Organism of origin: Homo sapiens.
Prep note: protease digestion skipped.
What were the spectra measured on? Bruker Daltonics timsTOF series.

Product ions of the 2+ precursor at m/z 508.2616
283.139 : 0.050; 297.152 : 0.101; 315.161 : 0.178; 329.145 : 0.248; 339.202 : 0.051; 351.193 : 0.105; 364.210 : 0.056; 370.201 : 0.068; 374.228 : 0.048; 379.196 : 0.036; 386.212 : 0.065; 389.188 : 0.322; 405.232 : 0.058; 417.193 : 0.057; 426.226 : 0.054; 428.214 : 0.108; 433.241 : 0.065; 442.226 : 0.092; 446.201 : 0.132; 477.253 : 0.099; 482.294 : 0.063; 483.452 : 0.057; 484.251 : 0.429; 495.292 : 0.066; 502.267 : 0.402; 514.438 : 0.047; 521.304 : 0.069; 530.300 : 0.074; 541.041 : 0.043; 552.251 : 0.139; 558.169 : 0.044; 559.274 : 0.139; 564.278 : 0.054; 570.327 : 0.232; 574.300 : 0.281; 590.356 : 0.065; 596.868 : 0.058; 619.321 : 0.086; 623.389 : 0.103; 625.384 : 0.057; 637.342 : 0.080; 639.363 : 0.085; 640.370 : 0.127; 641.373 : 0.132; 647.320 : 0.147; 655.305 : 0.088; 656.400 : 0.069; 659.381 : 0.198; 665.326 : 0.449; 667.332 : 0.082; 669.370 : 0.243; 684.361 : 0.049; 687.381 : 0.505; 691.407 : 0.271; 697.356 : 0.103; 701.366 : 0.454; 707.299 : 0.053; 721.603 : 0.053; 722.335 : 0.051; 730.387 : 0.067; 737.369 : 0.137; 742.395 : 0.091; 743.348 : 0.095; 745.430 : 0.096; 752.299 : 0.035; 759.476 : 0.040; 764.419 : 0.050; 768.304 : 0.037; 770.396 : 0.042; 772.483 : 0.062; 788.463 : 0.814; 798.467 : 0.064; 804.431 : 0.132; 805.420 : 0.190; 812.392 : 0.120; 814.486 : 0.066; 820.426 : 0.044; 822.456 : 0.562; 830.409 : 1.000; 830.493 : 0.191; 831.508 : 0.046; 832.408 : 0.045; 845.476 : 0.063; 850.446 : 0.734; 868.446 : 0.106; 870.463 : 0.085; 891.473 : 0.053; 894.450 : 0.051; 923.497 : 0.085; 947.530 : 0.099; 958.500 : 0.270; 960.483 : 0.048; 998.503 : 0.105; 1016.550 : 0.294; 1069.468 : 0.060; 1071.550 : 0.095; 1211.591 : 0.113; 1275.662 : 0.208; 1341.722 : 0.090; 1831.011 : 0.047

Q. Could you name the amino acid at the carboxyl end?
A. F, that is, phenylalanine.

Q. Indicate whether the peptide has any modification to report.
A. No modifications to list.

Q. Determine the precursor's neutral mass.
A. Take the m/z, subtract 1.00728, multiply what remains by 2, and you get 1014.509 Da.

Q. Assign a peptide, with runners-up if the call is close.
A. GKEMKLYF
Conf.: 0.99

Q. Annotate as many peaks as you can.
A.
ion	m/z
y6	830.409
b7	850.446
a7	822.456
b6	687.381
y5	701.366
EMKL internal	502.267
KEM internal	389.188
b5	574.300
y7	958.500
y2	329.145
b6-H2O	669.370
y4	570.327
a6	659.381
b3	315.161
b4	446.201
y6-H2O	812.392
y5(2+)	351.193
b3-H2O	297.152
y3	442.226

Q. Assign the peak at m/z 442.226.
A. What appears at m/z 442.226 is y3, namely the last 3 residues (LYF), charge 1+.